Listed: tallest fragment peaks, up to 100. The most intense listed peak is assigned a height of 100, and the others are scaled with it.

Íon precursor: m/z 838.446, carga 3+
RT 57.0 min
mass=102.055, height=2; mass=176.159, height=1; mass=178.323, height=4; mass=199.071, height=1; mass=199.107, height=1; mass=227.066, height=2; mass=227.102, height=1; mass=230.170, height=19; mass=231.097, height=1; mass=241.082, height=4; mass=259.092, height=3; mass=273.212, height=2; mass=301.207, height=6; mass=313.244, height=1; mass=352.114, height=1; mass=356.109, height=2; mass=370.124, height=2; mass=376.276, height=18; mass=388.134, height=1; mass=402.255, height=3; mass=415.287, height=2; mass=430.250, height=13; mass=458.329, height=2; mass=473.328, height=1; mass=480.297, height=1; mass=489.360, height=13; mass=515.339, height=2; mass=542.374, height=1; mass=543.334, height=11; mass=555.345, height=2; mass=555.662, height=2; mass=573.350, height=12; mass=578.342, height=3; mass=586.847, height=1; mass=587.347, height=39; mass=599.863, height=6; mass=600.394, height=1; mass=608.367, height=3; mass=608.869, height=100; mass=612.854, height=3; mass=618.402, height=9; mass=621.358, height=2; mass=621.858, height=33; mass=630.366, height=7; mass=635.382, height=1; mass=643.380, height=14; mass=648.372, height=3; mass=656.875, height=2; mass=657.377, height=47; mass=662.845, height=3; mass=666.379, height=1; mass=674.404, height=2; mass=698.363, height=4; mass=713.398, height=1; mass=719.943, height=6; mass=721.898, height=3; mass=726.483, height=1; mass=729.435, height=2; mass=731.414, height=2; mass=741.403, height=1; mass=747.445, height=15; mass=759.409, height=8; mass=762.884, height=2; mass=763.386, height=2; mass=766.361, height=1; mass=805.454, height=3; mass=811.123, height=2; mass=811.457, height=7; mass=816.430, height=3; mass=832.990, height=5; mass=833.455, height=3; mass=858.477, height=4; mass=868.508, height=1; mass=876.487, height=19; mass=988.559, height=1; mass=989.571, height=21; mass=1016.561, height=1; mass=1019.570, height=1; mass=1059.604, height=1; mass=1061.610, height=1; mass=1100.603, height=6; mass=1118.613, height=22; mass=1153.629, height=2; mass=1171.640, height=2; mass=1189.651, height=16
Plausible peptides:
  (tmt)-AELSEGK(tmt)C(triox)AELEEELK(tmt) - 90%
Modifications: a TMT 6/10/11-plex tag on the N-terminus, a TMT 6/10/11-plex tag on K7, trioxidation on C8 and a TMT 6/10/11-plex tag on K16
Calculated monoisotopic mass: 2512.3187 Da
Matched intensity: 49%
Bonds covered: 15 of 15
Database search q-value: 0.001
Species: Mus musculus
Residues whose order the peaks leave open: none
Fragment annotation: 102.055 [immonium E], 230.170 [tag ion], 231.097 [internal EE-CO], 241.082 [internal EE-H2O], 259.092 [internal EE], 273.212 [a1+], 301.207 [b1+], 370.124 [internal EEE-H2O], 376.276 [y1+], 388.134 [internal EEE], 402.255 [a2+], 415.287 [internal GK(tmt)], 430.250 [b2+], 489.360 [y2+], 515.339 [a3+], 543.334 [b3+], 578.342 [b7-H2O++], 587.347 [b7++], 600.394 [y3-H2O+], 618.402 [y3+], 630.366 [b4+], 662.845 [b8++], 698.363 [b9++], 729.435 [y4-H2O+], 731.414 [a5+], 741.403 [b5-H2O+], 747.445 [y4+], 759.409 [b5+], 762.884 [b10++], 763.386 [b10++ isotope], 816.430 [b6+], 858.477 [y5-H2O+], 876.487 [y5+], 989.571 [y6+], 1100.603 [y7-H2O+], 1118.613 [y7+], 1171.640 [y8-H2O+], 1189.651 [y8+]

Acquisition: Biological source: Mus musculus. Sample details: strain: C57BL/6J; material: quadriceps muscle; extract: TiO2 phosphopeptide enrichment (acetyl-lysine flow-through); sex: female; mixed groups: young, aged, aged + Corylin, pooled reference. Digestion protease: trypsin. Run on Orbitrap Fusion Lumos.